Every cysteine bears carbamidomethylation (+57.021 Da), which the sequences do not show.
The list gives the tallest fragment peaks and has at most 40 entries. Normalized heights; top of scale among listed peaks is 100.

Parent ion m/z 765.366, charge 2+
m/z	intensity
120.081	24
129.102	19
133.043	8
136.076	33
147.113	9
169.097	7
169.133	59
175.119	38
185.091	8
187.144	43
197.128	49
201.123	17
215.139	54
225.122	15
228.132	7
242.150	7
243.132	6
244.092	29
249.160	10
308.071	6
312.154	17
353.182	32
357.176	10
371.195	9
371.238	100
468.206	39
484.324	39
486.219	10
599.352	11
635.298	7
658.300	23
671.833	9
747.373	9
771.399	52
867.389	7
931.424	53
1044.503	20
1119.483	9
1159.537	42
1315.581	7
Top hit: ELQDLCGDDIPVR 99%
Modifications: only the fixed ones; Elemental formula: C63H104N18O24S; Monoisotopic mass: 1528.7192 Da; Share of listed intensity explained: 72%; Cleavages seen: 9 of 12; Source protein: Nucleoside phosphorylase domain-containing protein (TRIADDRAFT_31186, B3S8H0); Precursor neutral mass: 1528.717 Da; Residues the ladder does not order: E1-L2, G7-D8, P11-V12
Annotation:
- 175.119: y1
- 371.238: y3
- 484.324: y4
- 599.352: y5
- 771.399: y7
- 931.424: y8
- 1044.503: y9
- 1159.537: y10
- 243.132: b2
- 371.195: b3
- 486.219: b4
- 635.298: y11-H2O^2
- 225.122: b2-H2O
- 353.182: b3-H2O
- 468.206: b4-H2O
- 215.139: a2
- 169.133: PV-CO internal
- 197.128: PV internal
- 242.150: LQ internal
- 244.092: QD internal
- 357.176: LQD internal
- 133.043: immonium C(cam)

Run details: Taxonomy: Trichoplax sp. H2. Sample details: material: whole animals. Protease for the digest: trypsin. Acquired on Q Exactive with HCD.